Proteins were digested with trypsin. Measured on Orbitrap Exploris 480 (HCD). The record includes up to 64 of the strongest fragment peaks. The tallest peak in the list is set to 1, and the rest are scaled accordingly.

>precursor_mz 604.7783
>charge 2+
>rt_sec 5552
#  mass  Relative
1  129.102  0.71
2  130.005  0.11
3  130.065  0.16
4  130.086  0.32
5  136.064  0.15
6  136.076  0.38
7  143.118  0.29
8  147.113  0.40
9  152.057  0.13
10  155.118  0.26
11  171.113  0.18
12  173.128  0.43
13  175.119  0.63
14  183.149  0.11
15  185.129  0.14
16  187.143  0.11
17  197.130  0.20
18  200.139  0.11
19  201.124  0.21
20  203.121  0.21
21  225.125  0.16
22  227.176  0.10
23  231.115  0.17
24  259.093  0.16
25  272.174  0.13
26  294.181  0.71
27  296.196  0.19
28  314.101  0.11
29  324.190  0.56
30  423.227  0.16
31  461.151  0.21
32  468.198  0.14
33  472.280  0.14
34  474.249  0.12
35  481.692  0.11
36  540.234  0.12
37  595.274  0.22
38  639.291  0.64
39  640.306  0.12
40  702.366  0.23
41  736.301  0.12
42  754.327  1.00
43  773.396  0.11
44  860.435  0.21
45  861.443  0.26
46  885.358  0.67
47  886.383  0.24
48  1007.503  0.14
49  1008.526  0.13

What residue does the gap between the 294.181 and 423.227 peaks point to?
The separation is 129.046, consistent with glutamate (E) at residue mass 129.043.

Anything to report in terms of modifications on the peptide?
Yes. Modification entry: cyclisation to pyroglutamate on the N-terminus.

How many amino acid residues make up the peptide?
10 residues in total.

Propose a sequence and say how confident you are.
(-17.03)-QLVMDSEEFK (prob. 99%)

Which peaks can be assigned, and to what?
* 129.102 = y1-H2O
* 130.086 = y1-NH3
* 147.113 = y1
* 197.130 = a2
* 203.121 = internal VM-CO
* 225.125 = b2
* 231.115 = internal VM
* 259.093 = internal EE
* 294.181 = y2
* 296.196 = a3
* 324.190 = b3
* 423.227 = y3
* 461.151 = internal DSEE
* 639.291 = y5
* 736.301 = y6-H2O
* 754.327 = y6
* 885.358 = y7
Likely also present: SLFSAVEMAPR (2+), giving y1 175.119, b2 201.124, y2 272.174, y4 474.249, y7 773.396, y8 860.435, y9 1007.503